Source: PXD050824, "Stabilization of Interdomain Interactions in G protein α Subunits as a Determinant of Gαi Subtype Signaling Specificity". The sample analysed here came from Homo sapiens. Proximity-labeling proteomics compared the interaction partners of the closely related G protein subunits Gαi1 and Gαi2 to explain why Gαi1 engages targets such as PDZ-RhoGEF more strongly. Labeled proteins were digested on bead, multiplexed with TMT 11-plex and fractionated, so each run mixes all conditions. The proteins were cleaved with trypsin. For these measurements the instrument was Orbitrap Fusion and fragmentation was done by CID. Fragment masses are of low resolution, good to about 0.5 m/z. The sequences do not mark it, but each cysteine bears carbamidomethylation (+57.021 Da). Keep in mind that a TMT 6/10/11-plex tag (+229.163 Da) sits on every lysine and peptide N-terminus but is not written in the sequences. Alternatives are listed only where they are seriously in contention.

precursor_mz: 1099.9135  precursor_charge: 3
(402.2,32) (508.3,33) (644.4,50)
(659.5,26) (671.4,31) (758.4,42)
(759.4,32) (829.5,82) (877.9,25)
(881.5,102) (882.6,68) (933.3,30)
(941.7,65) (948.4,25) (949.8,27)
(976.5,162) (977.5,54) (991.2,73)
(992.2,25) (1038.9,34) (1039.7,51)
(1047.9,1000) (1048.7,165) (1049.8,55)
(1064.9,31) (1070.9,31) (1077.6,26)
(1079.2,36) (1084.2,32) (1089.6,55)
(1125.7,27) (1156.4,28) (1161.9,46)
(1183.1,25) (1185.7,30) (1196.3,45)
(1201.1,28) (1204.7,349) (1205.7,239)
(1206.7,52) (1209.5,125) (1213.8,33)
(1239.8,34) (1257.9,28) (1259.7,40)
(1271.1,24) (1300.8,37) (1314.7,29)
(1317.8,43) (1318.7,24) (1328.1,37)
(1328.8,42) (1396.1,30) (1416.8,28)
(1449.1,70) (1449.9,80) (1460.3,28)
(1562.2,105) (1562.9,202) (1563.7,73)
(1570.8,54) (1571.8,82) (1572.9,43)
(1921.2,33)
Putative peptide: GDLENAFLN(deam)LVQCIQNKPLYFADR
Assignment confidence: 98%
Formula: C143[13C]8H235N35[15N]2O43S
Mass error: -2.5 ppm
Explained intensity: 62%
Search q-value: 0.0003
Species: Homo sapiens
Order not shown by the fragments: G1-D2, L3-E4, Q12-K17, F21-D23
Peaks accounted for: 402.2 b2 | 508.3 y4 | 644.4 b4 | 671.4 y5 | 758.4 b5 | 829.5 b6 | 881.5 y7 | 882.6 y7 13C | 941.7 y13²⁺ | 976.5 b7 | 977.5 b7 13C | 991.2 y14²⁺ | 1047.9 y15²⁺ | 1089.6 b8 | 1161.9 y17²⁺ | 1204.7 b9 | 1205.7 b9 13C | 1209.5 b17²⁺ | 1257.9 b18²⁺ | 1300.8 b10-NH3 | 1317.8 b10 | 1318.7 b10 13C | 1416.8 b11 | 1460.3 b21-H2O²⁺ | 1562.2 b23²⁺